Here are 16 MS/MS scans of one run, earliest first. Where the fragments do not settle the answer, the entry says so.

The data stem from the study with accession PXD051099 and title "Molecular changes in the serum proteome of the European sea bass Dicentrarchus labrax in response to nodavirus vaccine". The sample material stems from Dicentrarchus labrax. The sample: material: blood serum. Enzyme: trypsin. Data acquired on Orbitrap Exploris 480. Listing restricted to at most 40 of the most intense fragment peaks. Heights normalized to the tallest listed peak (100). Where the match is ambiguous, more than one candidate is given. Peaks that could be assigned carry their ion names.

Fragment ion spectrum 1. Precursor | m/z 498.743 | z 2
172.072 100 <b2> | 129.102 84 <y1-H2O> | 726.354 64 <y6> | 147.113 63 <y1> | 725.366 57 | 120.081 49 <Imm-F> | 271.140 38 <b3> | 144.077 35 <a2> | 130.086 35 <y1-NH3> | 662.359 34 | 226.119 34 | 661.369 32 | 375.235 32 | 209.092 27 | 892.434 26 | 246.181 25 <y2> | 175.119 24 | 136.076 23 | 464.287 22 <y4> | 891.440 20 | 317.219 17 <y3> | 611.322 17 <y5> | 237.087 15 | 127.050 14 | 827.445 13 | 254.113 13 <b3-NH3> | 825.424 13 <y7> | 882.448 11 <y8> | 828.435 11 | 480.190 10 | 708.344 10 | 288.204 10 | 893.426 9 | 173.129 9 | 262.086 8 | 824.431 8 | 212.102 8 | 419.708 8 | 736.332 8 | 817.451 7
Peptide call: NGVN(deam)M(ox)FAVK, high, 98%

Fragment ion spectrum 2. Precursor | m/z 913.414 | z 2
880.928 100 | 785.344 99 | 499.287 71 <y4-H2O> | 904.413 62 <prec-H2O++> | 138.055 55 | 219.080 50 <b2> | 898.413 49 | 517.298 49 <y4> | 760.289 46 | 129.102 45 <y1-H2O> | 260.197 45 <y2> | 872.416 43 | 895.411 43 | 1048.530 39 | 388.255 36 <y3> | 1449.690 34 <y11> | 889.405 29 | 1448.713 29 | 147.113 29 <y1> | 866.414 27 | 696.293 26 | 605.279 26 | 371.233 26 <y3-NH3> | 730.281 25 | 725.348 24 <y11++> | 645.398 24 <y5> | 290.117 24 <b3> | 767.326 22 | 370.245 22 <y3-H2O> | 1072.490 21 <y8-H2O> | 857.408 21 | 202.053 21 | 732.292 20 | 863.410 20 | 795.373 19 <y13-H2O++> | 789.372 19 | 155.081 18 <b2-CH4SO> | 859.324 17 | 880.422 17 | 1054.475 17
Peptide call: AM(ox)ASPYVEEYKEQLK plus an aluminium ion in place of three protons (+23.958 Da), site not determined, fairly high, 90%

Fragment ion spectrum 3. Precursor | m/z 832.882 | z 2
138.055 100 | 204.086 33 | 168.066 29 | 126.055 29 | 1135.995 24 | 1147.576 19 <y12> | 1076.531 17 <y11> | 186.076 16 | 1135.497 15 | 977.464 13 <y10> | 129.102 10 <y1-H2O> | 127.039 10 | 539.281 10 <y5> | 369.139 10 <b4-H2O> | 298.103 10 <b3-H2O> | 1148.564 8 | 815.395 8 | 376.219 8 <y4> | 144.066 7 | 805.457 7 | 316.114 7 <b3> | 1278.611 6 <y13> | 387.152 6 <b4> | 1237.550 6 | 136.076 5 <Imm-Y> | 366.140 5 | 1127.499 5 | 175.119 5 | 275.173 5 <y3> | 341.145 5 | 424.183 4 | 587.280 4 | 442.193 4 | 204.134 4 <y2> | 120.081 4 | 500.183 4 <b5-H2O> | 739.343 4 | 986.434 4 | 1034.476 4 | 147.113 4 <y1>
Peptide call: EADAMAVD(-h2o)GGQVYTAGK, fairly high, 85%; else something else, very low, 15%

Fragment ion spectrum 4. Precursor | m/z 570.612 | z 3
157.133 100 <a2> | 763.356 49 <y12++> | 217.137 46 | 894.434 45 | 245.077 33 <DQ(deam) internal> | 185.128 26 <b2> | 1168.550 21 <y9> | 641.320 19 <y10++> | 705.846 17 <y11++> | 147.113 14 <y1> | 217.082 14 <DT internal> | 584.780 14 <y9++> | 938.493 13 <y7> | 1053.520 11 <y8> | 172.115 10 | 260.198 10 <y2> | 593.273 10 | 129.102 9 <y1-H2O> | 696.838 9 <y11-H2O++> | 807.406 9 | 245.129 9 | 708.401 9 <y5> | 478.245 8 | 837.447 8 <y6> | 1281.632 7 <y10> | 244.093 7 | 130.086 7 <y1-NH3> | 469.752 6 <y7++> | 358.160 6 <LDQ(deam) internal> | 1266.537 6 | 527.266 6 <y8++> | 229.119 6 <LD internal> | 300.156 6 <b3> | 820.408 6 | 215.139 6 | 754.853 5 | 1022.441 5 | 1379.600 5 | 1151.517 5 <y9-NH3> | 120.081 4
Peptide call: ALDQ(deam)LDDTEYRELK, high, 99%

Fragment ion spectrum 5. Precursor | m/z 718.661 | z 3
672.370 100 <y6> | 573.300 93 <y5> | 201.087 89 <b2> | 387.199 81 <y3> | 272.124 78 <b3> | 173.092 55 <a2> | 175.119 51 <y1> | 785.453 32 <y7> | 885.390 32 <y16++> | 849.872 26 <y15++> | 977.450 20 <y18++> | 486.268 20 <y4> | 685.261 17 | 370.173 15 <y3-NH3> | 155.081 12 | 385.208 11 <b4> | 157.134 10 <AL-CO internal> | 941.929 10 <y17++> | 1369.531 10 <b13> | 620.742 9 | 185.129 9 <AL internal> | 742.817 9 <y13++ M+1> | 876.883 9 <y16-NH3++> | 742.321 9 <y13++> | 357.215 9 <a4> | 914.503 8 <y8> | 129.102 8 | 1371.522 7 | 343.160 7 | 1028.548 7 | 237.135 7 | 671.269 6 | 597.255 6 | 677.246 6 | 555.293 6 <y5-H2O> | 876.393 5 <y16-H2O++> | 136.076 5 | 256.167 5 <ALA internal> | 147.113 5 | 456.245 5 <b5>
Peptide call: AEALASQASC(cam)DNEIVSVPDR, carrying a sodium ion in place of a proton (+21.982 Da) at an undetermined site, fairly high, 90%

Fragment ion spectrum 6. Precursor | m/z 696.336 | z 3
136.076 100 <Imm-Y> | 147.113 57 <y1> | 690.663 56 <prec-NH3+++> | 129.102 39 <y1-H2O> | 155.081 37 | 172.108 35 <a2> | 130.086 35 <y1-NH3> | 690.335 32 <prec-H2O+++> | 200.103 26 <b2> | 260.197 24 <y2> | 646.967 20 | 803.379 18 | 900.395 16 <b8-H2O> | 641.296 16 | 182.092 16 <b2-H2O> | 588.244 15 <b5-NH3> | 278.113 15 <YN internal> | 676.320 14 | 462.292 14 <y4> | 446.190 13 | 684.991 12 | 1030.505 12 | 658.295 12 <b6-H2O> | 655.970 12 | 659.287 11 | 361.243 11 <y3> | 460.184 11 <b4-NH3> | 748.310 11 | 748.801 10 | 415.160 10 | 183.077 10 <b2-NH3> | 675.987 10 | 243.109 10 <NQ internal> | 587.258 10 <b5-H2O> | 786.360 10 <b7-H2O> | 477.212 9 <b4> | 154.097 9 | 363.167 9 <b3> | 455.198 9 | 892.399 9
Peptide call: QAYNQAQNINTDEITTLK + a sodium ion in place of a proton (+21.982 Da) (site open), low, 40%; else something else, low, 60%

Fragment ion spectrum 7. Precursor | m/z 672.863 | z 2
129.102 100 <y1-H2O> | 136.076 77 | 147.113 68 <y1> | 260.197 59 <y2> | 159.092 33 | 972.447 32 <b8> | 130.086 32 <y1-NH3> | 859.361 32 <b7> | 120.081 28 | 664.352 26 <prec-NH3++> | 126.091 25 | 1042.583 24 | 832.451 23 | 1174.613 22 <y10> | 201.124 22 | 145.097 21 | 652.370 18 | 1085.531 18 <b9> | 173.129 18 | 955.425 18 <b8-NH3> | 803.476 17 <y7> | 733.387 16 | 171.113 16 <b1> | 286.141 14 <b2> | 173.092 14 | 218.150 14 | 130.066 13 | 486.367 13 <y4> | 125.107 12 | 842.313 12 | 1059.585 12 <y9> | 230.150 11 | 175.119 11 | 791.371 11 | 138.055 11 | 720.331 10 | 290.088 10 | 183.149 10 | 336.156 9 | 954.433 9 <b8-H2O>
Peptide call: (ac)-KDQQMADLILK, fairly high, 90%

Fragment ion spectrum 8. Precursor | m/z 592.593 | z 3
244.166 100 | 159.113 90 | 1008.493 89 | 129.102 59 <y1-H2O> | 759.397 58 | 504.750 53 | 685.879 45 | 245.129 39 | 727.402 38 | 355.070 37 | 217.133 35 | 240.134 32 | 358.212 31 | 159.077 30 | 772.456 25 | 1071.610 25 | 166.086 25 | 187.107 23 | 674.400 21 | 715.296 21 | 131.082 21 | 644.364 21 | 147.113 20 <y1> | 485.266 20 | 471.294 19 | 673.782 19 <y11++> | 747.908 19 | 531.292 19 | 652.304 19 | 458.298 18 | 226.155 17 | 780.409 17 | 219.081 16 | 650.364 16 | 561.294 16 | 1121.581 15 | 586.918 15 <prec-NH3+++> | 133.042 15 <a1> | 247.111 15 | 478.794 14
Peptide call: C(cam)GLVPVMVEQYDEAK and a calcium ion in place of two protons (+37.947 Da), position not fixed by the fragments, very low, 25%; else something else, medium, 75%

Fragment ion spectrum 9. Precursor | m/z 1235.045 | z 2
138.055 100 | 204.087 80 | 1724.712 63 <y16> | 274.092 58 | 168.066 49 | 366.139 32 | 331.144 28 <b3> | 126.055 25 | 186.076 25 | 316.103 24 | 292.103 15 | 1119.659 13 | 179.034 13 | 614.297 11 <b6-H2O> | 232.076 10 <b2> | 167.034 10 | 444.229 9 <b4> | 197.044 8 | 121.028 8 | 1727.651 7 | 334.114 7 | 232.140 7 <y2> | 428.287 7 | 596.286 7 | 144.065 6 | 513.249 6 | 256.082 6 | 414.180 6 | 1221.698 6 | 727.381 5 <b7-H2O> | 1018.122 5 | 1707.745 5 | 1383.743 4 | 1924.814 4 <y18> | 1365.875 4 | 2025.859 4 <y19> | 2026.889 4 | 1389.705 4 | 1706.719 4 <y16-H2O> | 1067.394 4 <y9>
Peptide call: C(cam)AVITSIPASATTEFQC(cam)N(-nh3)GMDGR, very low, 20%; else C(cam)AVITSIPASATTEFQ(-nh3)C(cam)NGMDGR, very low, 15%; else something else, medium, 65%
Same sequence; the site is what is uncertain.

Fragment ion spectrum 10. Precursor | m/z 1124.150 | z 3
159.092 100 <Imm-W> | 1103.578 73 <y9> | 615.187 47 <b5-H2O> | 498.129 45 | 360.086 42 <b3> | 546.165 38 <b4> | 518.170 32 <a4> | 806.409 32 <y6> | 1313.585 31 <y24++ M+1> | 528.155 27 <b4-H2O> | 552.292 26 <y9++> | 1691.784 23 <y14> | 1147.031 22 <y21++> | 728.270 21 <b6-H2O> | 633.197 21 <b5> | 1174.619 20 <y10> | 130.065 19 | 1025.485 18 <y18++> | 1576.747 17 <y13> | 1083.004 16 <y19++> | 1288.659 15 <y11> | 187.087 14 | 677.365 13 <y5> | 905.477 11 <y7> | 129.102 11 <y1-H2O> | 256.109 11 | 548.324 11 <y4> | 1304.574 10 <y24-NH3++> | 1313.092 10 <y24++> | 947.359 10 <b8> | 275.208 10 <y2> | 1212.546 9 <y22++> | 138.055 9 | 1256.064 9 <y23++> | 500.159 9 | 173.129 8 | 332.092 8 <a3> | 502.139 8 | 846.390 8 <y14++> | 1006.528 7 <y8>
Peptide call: C(pyrocam)DTWSINSMGADGTTVDC(cam)QNAPTVEEC(cam)LKK, medium, 70%; else something else, very low, 30%

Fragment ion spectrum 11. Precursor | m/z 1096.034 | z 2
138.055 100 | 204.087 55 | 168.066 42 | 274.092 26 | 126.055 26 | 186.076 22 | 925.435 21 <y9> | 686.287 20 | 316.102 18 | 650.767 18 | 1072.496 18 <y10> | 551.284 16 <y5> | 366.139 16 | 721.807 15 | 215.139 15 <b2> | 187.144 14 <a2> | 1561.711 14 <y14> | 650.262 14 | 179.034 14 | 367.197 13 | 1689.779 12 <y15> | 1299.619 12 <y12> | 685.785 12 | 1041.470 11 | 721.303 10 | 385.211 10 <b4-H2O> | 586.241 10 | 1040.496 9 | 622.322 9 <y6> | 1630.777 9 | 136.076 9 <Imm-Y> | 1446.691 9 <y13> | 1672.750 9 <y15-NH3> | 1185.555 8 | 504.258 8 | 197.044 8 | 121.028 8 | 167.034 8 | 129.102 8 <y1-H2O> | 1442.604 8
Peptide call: TLTSVQDFNLFSSEAYGP(ox)AK, medium, 70%; else something else, very low, 30%

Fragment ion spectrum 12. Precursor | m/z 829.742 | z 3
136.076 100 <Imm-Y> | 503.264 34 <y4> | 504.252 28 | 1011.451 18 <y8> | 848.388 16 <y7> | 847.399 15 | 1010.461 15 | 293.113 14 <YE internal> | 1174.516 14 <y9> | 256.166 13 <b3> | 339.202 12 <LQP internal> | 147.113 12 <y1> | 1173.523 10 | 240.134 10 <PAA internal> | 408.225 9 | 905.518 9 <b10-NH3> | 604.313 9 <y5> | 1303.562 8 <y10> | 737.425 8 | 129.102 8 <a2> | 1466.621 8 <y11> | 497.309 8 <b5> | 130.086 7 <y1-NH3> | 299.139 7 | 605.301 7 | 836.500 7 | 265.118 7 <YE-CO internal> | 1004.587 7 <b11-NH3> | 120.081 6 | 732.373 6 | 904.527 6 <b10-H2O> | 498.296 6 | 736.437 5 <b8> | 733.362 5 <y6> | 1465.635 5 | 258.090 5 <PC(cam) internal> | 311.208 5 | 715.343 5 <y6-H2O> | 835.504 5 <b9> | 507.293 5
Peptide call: VGVLQPAAVSVYEYYDQ(deam)TPC(cam)VK, low, 60%; else something else, low, 40%

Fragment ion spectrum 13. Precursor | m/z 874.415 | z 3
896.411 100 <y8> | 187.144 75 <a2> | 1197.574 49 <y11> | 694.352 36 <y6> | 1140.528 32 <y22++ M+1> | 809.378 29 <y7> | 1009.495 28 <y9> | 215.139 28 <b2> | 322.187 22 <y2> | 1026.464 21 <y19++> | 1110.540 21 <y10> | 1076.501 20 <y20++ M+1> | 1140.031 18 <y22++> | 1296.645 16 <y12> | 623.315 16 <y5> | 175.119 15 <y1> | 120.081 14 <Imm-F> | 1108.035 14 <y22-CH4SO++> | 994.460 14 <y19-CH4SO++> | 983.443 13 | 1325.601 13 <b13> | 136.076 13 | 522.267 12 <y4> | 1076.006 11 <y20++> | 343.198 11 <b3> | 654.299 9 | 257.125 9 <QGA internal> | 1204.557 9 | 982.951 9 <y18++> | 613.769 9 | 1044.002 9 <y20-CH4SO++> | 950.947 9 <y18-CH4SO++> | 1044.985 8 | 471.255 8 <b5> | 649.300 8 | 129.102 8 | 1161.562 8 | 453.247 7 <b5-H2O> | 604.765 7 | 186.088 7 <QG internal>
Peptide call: TLQGAVSPM(ox)TDSVVSTISDATAEFR with a sodium ion in place of a proton (+21.982 Da); the site is not settled, fairly high, 85%; else something else, very low, 15%

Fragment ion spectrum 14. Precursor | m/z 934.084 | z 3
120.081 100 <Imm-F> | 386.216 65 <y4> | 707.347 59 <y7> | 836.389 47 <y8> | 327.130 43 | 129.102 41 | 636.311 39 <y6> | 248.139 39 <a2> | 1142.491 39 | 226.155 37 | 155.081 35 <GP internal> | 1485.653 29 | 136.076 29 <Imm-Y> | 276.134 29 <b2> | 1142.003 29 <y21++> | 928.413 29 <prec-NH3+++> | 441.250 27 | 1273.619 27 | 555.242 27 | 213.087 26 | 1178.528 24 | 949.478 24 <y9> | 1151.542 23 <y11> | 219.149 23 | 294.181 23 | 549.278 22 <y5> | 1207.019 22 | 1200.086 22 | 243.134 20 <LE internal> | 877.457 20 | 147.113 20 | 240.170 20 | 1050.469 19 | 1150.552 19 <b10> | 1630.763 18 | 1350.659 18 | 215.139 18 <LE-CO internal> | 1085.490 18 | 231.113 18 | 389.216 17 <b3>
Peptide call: QFLEGPLYDSNFDTSDLEASYPGGR, carrying a sodium ion in place of a proton (+21.982 Da) at an undetermined site, low, 40%; else something else, low, 60%

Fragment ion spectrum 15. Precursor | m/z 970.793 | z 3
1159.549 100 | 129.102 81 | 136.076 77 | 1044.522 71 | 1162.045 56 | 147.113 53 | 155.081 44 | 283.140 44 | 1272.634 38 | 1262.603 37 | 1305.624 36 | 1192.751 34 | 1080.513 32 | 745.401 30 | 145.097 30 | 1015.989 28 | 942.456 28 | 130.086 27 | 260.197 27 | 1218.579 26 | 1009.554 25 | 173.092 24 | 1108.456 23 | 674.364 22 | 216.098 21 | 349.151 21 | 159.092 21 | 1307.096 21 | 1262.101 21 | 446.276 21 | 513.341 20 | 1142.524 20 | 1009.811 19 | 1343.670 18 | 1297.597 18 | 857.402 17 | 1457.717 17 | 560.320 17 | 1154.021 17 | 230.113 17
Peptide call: unidentified

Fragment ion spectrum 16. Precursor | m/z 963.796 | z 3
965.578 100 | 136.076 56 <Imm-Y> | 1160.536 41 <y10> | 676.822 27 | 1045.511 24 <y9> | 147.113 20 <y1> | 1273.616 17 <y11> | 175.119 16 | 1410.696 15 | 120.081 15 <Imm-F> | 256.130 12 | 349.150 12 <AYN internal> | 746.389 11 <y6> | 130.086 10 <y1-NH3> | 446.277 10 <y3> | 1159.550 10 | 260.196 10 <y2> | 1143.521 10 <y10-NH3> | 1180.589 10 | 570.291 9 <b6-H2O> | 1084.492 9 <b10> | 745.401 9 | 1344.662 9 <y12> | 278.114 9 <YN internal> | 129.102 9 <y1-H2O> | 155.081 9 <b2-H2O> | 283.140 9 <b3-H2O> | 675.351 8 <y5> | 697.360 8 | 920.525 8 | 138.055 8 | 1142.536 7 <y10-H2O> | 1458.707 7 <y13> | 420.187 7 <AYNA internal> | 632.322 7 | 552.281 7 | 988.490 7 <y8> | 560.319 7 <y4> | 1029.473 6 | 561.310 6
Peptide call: ATQSSLYEFGIAYNAIDGNQAN(deam)NWIK, low, 60%; else ATQSSLYEFGIAYNAIDGNQANN(deam)WIK, very low, 30%; else ATQSSLYEFGIAYNAIDGN(deam)QANNWIK, very low, 5%
Same sequence; the site is what is uncertain.